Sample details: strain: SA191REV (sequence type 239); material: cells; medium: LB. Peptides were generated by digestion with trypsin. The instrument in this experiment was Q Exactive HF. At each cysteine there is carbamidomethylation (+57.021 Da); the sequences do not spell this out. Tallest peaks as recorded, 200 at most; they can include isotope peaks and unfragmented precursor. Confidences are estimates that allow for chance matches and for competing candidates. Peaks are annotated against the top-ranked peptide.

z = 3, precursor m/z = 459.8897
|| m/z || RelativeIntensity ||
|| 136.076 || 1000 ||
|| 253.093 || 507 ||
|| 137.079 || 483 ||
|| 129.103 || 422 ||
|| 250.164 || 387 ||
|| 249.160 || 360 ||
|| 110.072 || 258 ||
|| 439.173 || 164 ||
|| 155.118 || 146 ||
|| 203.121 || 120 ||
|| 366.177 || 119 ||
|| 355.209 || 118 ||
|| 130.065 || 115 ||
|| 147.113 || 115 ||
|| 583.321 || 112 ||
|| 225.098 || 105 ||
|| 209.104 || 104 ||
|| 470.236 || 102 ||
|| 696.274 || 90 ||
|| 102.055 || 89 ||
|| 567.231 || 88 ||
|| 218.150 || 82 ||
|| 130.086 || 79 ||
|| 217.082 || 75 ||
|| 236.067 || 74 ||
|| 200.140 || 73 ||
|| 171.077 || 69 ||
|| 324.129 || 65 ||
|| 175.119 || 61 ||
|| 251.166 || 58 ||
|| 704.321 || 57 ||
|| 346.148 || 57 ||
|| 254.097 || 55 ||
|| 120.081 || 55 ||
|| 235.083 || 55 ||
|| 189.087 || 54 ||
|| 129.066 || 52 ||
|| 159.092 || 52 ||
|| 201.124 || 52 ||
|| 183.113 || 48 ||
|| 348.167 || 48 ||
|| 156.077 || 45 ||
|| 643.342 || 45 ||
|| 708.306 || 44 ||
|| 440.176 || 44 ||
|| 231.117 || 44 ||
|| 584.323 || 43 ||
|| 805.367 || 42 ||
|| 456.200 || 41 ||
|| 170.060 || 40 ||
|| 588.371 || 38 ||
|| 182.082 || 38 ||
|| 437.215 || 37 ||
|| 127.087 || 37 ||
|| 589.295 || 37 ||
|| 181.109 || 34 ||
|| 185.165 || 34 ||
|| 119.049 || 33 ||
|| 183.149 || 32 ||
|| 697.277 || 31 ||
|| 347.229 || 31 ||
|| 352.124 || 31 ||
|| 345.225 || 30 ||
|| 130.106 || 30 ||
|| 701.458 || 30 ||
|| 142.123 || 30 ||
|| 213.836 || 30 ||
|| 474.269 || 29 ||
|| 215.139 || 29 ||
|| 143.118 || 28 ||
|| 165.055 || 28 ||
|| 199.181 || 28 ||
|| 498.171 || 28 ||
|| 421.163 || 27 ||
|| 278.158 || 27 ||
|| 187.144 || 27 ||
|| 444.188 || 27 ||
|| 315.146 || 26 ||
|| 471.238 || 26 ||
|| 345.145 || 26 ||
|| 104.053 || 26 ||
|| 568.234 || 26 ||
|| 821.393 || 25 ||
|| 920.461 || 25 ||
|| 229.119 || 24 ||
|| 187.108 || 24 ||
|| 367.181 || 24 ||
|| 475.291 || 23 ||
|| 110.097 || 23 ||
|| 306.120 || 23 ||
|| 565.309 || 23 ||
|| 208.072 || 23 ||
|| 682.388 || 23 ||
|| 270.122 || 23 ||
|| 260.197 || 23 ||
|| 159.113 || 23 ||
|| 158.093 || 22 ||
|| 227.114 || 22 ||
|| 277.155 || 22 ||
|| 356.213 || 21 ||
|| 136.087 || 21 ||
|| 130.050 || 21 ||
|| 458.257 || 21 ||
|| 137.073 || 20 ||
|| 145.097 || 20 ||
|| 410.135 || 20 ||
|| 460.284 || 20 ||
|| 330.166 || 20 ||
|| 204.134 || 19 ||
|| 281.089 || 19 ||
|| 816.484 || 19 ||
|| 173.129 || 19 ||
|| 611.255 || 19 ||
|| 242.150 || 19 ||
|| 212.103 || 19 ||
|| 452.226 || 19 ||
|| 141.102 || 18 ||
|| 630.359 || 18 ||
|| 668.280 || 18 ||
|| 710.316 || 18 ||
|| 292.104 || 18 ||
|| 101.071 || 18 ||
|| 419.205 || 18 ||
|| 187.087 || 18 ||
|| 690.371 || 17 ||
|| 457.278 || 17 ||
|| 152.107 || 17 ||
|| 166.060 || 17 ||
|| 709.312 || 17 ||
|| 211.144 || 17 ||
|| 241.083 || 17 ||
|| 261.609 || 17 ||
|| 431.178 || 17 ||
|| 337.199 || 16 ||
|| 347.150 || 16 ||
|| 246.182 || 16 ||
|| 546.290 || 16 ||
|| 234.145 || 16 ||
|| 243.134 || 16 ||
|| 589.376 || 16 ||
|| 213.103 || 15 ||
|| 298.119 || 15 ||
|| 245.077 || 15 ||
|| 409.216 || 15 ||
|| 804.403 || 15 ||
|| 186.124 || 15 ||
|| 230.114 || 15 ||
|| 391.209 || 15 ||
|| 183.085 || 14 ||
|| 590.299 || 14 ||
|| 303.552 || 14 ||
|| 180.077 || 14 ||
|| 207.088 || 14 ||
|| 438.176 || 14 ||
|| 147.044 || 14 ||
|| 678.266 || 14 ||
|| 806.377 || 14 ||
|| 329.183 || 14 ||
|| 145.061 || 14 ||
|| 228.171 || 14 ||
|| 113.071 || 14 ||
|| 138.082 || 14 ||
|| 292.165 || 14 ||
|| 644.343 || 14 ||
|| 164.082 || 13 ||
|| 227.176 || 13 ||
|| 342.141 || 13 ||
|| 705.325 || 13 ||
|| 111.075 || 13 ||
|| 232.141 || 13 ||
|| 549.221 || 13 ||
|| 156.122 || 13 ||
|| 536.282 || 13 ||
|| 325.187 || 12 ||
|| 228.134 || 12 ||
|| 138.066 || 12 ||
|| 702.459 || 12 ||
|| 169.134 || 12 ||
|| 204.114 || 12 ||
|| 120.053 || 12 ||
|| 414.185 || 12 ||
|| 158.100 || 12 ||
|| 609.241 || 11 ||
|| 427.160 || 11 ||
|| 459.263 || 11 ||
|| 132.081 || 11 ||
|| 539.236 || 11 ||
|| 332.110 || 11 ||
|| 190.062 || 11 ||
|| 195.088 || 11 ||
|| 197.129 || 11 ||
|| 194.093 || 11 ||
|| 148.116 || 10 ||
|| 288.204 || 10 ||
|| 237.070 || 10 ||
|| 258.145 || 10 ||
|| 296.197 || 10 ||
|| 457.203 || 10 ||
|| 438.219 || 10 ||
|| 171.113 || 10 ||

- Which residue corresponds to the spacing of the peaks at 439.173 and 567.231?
  Spacing 128.058 -> glutamine (Q), residue mass 128.059.

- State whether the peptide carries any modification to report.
  No, none.

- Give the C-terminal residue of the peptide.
  K, that is, lysine.

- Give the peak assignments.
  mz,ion
147.113,y1 +K
218.150,y2 +A
355.209,y3 +H
470.236,y4 +D
583.321,y5 +I
292.165,y5²⁺
682.388,y6 +V
253.093,b2 +DH
439.173,b3 +W
567.231,b4 +Q
696.274,b5 +E
129.103,y1-H2O
130.086,y1-NH3
200.140,y2-H2O
201.124,y2-NH3
337.199,y3-H2O
452.226,y4-H2O
565.309,y5-H2O
235.083,b2-H2O
421.163,b3-H2O
549.221,b4-H2O
678.266,b5-H2O
225.098,a2
539.236,a4
668.280,a5
324.129,int. DHA
366.177,int. IDH
437.215,int. IDHA
444.188,int. WQE
101.071,imm Q
102.055,imm E
110.072,imm H
159.092,imm W
111.075,imm H+i
148.116,y1+i
254.097,b2+i
356.213,y3+i
367.181,int. IDH+i
438.219,int. IDHA+i
440.176,b3+i
471.238,y4+i
568.234,b4+i
584.323,y5+i
697.277,b5+i

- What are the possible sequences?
  DHWQEVIDHAK (99%)

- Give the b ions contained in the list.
  b2, b3, b4 and b5.

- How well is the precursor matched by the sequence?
  The calculated m/z equals 459.8897; accordingly, the error equals 0.0 ppm.

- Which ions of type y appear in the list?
  y1, y2, y3, y4, y5 and y6.

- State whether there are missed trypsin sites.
  No, none.